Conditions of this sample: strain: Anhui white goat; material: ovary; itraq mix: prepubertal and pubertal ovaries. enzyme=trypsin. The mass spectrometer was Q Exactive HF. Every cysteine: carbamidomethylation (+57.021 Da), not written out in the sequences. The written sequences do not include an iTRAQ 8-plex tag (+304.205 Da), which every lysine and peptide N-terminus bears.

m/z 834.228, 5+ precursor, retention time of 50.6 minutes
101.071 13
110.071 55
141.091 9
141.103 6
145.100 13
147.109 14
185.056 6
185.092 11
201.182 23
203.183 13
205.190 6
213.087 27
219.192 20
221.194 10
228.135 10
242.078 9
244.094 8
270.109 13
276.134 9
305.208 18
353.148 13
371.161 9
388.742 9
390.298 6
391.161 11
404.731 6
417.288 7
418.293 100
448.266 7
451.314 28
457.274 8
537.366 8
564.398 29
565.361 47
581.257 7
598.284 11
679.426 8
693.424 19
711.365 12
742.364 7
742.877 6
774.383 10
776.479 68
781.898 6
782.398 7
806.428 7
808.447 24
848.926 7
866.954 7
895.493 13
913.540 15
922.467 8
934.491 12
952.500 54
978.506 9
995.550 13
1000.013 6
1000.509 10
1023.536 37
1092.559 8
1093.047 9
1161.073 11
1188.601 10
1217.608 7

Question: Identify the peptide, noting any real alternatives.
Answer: LFQDSGAPDGTLNIIHGQHEAVNFICDHPDIK (99%)

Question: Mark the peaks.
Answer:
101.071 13 imm. Q
110.071 55 imm. H
141.091 9 unknown
141.103 6 unknown
145.100 13 unknown
147.109 14 unknown
185.056 6 unknown
185.092 11 internal PD-CO
201.182 23 unknown
203.183 13 unknown
205.190 6 unknown
213.087 27 internal PD
219.192 20 unknown
221.194 10 unknown
228.135 10 internal LN
242.078 9 unknown
244.094 8 internal QD
270.109 13 internal PDG
276.134 9 internal FQ
305.208 18 unknown
353.148 13 unknown
371.161 9 unknown
388.742 9 y(4)(2+)
390.298 6 a(1)
391.161 11 internal FQD
404.731 6 unknown
417.288 7 unknown
418.293 100 b(1)
448.266 7 y(5)-H2O(2+)
451.314 28 y(1)
457.274 8 y(5)(2+)
537.366 8 a(2)
564.398 29 y(2)
565.361 47 b(2)
581.257 7 unknown
598.284 11 internal PDGTLN
679.426 8 y(3)
693.424 19 b(3)
711.365 12 unknown
742.364 7 unknown
742.877 6 unknown
774.383 10 y(17)(3+)
776.479 68 y(4)
781.898 6 y(10)(2+)
782.398 7 y(10)(2+)+i
806.428 7 unknown
808.447 24 b(4)
848.926 7 unknown
866.954 7 y(12)(2+)
895.493 13 b(5)
913.540 15 y(5)
922.467 8 y(13)-H2O(2+)
934.491 12 b(6)-H2O
952.500 54 b(6)
978.506 9 unknown
995.550 13 unknown
1000.013 6 y(14)(2+)
1000.509 10 y(14)(2+)+i
1023.536 37 b(7)
1092.559 8 y(16)(2+)
1093.047 9 unknown
1161.073 11 y(17)(2+)
1188.601 10 y(7)
1217.608 7 y(18)(2+)

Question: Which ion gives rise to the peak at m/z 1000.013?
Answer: At m/z 1000.013 the ion is y(14)(2+), which denotes the last 14 residues (HEAVNFICDHPDIK), charge 2+.

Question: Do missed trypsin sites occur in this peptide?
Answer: The peptide contains none.

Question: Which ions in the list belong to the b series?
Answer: b1, b2, b3, b4, b5, b6 and b7.